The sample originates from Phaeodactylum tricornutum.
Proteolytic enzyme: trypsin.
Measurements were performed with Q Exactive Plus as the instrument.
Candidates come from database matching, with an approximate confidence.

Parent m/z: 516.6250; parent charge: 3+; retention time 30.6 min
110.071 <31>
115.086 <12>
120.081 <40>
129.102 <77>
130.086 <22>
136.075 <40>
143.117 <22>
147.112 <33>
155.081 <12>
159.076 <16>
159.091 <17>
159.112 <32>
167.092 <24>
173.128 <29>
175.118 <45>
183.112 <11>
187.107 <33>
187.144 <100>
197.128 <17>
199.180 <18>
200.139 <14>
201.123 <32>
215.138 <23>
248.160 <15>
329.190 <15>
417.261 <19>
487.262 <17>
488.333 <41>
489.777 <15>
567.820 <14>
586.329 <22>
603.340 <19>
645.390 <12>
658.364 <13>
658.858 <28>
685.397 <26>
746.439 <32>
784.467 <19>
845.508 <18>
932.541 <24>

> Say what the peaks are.
y1	175.12
y3	329.19
y5	487.26
y6	586.33
y7	685.40
y8	784.47
y9++	489.78
y11++	567.82
y12++	603.34
b2	215.14
y13-H2O++	658.36
b2-H2O	197.13
a2	187.14
H immonium	110.07

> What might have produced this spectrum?
TLQAGVH[+57.0215]VVVGTPGR, probability 0.90